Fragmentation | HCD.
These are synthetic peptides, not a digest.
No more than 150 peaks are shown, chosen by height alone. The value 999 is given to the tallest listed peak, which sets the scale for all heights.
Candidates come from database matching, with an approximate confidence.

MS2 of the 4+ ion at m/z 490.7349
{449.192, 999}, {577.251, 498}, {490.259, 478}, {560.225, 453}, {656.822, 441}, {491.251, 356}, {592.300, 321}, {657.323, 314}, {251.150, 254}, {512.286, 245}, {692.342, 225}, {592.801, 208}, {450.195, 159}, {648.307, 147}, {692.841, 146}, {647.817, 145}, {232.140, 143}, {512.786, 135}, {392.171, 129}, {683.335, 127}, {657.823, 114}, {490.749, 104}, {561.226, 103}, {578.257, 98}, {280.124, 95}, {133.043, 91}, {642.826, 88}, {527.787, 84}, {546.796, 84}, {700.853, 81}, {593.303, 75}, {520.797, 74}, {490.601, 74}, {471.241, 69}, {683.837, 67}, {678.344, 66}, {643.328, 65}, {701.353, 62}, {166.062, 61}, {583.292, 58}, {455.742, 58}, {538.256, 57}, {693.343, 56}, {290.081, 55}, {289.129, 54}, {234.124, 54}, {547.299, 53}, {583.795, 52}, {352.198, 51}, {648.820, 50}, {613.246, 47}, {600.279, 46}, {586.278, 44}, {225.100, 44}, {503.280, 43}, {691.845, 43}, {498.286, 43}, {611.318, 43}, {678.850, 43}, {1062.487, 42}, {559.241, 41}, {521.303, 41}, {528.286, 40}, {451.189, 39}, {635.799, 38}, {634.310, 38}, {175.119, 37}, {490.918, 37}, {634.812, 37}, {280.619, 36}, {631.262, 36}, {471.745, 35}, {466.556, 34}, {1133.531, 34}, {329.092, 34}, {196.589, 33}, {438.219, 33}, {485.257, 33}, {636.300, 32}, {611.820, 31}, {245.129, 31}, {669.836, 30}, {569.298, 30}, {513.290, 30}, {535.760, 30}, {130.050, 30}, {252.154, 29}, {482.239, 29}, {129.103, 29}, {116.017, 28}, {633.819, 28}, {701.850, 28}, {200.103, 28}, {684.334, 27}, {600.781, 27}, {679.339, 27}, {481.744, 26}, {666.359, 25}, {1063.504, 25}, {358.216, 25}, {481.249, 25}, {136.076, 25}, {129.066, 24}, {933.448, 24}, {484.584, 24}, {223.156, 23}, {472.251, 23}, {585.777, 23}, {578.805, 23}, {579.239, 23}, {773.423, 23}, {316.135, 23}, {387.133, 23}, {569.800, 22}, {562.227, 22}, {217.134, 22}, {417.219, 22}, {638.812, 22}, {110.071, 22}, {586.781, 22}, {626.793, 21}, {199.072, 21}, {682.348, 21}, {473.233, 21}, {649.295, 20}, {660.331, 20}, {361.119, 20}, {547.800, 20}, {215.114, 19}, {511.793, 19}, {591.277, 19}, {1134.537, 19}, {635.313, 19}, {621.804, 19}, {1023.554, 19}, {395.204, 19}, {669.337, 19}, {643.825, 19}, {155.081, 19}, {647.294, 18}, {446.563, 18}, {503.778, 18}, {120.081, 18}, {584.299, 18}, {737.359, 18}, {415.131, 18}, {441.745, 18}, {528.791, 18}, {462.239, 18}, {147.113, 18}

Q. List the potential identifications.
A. IHTGEKPFLC(cam)EAQGC(cam)GR
Reliability: very high

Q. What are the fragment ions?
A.
175.12: y1
232.14: y2
392.17: y3
196.59: y3^2
449.19: y4
225.10: y4^2
577.25: y5
289.13: y5^2
251.15: b2
352.20: b3
666.36: b6
455.74: b8^2
1023.55: b9
512.29: b9^2
592.30: b10^2
395.20: b10^3
656.82: b11^2
438.22: b11^3
692.34: b12^2
215.11: y2-17
560.23: y5-17
280.62: y5-17^2
631.26: y6-17
316.14: y6-17^2
503.28: b9-18^2
583.29: b10-18^2
647.82: b11-18^2
648.31: b11-17^2
683.34: b12-18^2
223.16: a2
200.10: AQ internal
217.13: PF-28 internal
245.13: PF internal
290.08: C(cam)E internal
361.12: C(cam)EA internal
110.07: imm H
120.08: imm F
133.04: imm C(cam)
252.15: b2 iso1
450.20: y4 iso1
503.78: b9-18^2 iso1
512.79: b9^2 iso1
513.29: b9^2 iso2
561.23: y5-17 iso1
562.23: y5-17 iso2
578.26: y5 iso1
583.80: b10-18^2 iso1
584.30: b10-18^2 iso2
592.80: b10^2 iso1
593.30: b10^2 iso2
657.32: b11^2 iso1
657.82: b11^2 iso2
683.84: b12-18^2 iso1
684.33: b12-18^2 iso2
692.84: b12^2 iso1
693.34: b12^2 iso2

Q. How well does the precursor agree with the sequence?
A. Calculation gives m/z 490.7346, hence an error of +0.7 ppm.

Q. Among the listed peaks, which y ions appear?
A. y1, y2, y3, y4 and y5.